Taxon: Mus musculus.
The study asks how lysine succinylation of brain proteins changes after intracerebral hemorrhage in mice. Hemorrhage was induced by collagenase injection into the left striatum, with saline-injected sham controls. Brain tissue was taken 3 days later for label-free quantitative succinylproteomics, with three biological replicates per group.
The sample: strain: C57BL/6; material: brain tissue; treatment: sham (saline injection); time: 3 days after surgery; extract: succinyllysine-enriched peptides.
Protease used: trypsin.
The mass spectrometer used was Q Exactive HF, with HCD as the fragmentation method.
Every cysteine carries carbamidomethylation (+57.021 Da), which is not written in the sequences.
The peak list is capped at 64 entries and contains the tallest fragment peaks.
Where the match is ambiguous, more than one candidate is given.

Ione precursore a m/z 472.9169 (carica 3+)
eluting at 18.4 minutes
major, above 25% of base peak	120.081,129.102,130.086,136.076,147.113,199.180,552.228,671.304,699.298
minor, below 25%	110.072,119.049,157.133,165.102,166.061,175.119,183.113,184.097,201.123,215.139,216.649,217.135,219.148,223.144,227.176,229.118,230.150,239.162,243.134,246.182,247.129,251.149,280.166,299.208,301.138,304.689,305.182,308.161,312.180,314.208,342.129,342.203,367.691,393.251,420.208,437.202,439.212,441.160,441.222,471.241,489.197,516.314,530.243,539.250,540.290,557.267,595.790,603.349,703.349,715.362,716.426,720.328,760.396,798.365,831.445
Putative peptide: LILEK[+100.0160]YHDGTK [99%]
Mods: succinylation on K5
Monoisotopic mass: 1415.7296 Da
Cleavages seen: 7 of 10
Protein's organism: Mus musculus
Measured neutral mass: 1415.729 Da
Residues the ladder does not order: E4-K5, G9-T10
Annotated peaks: 110.072: immonium H; 129.102: y1-H2O; 130.086: y1-NH3; 136.076: immonium Y; 147.113: y1; 199.180: a2; 227.176: b2; 230.150: y2-H2O; 305.182: y3; 420.208: y4; 471.241: internal LEK[+100.0160]; 530.243: y8-H2O++; 539.250: y8++; 557.267: y5; 595.790: y9++; 720.328: y6